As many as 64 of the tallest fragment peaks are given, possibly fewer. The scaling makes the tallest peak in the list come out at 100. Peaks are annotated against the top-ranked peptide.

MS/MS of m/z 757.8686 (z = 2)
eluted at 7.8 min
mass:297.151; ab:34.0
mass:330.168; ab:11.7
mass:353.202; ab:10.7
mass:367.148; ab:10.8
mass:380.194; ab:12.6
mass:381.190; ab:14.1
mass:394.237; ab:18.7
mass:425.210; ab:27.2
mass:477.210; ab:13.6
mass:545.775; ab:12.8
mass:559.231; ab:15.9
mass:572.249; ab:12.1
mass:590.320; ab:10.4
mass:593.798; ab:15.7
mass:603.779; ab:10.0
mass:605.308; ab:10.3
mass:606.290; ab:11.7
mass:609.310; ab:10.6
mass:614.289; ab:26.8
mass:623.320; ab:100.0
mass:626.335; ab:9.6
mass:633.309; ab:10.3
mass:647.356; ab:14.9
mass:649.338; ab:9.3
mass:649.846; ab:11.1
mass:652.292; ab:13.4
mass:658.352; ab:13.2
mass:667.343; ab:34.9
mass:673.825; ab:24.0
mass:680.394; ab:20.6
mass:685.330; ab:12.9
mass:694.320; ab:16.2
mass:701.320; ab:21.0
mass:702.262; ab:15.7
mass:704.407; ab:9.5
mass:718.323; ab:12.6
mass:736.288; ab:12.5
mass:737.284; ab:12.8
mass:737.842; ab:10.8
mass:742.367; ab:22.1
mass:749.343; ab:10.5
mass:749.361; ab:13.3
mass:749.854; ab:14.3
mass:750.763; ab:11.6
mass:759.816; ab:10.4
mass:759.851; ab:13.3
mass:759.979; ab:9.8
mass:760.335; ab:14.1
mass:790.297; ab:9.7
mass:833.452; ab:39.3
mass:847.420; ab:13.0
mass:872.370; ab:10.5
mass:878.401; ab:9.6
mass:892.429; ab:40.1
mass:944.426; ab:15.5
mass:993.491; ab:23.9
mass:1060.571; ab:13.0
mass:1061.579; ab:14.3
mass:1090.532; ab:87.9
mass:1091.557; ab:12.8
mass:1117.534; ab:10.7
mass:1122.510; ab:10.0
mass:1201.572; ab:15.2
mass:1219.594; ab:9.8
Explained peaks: y5 (623.32) | y7 (833.45) | y8 (993.49) | y9 (1090.53) | y9 2+ (545.78) | y12 2+ (673.83) | b4 (297.15) | b5 (425.21) | b9 (892.43) | b11 (1117.53) | y3-NH3 (381.19) | y5-NH3 (606.29) | y10-NH3 (1201.57) | precursor-NH3 2+ (749.36)
Peptide candidates:
#1 PAGAQPC[Carbamidomethyl]PLPQHNK | 0.99
Mods: carbamidomethylation on C7
Theoretical neutral mass: 1513.7460 Da
Share of listed intensity explained: 40%
Backbone bonds with an ion: 7 of 13
Cleavage: one end was not made by the enzyme

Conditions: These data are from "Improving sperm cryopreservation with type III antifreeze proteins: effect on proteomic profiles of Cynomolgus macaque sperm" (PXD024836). Experimental condition: organism: Macaca fascicularis; material: sperm. The digest was prepared with trypsin. Instrument for these spectra: timsTOF Pro.